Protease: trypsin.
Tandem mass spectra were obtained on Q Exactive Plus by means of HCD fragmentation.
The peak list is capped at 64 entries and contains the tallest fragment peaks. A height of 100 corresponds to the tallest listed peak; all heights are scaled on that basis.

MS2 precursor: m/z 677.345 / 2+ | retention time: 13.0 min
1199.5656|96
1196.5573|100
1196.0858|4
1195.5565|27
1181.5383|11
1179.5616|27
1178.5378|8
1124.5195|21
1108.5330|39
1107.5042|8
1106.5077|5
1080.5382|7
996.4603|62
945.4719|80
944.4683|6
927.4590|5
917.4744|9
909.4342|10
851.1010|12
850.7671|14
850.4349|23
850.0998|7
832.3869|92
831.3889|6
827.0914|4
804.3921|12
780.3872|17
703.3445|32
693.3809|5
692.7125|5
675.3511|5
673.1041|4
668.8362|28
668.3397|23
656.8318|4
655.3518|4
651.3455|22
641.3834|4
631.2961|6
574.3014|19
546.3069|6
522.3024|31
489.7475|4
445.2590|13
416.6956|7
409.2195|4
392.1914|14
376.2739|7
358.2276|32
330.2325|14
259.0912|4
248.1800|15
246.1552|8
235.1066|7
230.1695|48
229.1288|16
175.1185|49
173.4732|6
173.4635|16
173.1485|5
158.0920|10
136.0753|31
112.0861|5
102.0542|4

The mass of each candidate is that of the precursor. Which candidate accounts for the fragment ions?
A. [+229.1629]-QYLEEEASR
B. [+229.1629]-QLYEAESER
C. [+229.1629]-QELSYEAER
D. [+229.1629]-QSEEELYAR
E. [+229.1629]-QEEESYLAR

[+229.1629]-QSEEELYAR, option D. Looking at matched b and y ions, we get 4 for A, 4 for B, 5 for C, 16 for D and 8 for E.

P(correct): 99%
Peaks accounted for: {"102.0542": "immonium E", "112.0861": "immonium R-NH3", "136.0753": "immonium Y", "158.0920": "y1-NH3", "175.1185": "y1", "229.1288": "y2-NH3", "230.1695": "cleaved tag", "235.1066": "int. YA", "246.1552": "y2", "259.0912": "int. EE", "330.2325": "a1", "358.2276": "b1", "392.1914": "y3-NH3", "409.2195": "y3", "445.2590": "b2", "522.3024": "y4", "546.3069": "a3", "574.3014": "b3", "651.3455": "y5", "668.3397": "prec-H2O++", "668.8362": "prec-NH3++", "675.3511": "a4", "703.3445": "b4", "780.3872": "y6", "804.3921": "a5", "832.3869": "b5", "909.4342": "y7", "917.4744": "a6", "927.4590": "b6-H2O", "945.4719": "b6", "996.4603": "y8", "1080.5382": "a7", "1108.5330": "b7", "1179.5616": "b8"}